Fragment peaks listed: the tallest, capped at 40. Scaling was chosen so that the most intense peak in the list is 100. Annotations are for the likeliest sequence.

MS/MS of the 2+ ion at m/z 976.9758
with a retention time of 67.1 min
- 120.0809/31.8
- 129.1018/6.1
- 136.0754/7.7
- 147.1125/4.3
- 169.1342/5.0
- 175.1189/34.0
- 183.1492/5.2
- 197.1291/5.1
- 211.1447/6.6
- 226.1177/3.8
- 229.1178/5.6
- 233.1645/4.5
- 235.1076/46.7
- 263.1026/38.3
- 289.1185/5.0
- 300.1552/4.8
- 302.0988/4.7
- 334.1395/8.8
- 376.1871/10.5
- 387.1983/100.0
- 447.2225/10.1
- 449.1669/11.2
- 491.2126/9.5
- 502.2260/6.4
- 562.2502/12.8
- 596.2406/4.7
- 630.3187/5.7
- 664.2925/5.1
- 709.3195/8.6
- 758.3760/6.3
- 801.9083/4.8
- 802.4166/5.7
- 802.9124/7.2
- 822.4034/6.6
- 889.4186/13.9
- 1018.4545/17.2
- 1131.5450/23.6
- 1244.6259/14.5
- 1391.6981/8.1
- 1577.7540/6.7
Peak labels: y1 +R at 175.1189; y3 +PD at 387.1983; y4 +D at 502.2260; y5 +K at 630.3187; y6 +Q at 758.3760; y7 +M at 889.4186; y8 +E at 1018.4545; y9 +I at 1131.5450; y10 +L at 1244.6259; y11 +F at 1391.6981; y13 +DA at 1577.7540; b2 +DF at 263.1026; b3 +I at 376.1871; b4 +D at 491.2126; b5 +A at 562.2502; b6 +F at 709.3195; b7 +L at 822.4034; a2 at 235.1076; int. ID at 229.1178; int. IDA at 300.1552; int. DAF at 334.1395; int. FIDA at 447.2225; F immonium at 120.0809
Best hit: DFIDAFLIEMQKDPDR (prob. 0.99)
Explained intensity: 82% | Bond coverage: 13 of 15 | From protein: Cytochrome P450 2J5 (Cyp2j5, O54749) | Observed mass: 1951.937 Da | Residues the ladder does not order: D1-F2, P14-D15

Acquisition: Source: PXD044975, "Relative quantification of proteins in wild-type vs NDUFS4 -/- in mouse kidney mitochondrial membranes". Material from Mus musculus was analysed. The sample: material: kidney mitochondrial membranes; genotype: wild type; health: healthy; time: age 4-5 weeks. Digestion was done with trypsin. The fragmentation method was HCD, and the measurements were made on Q Exactive HF.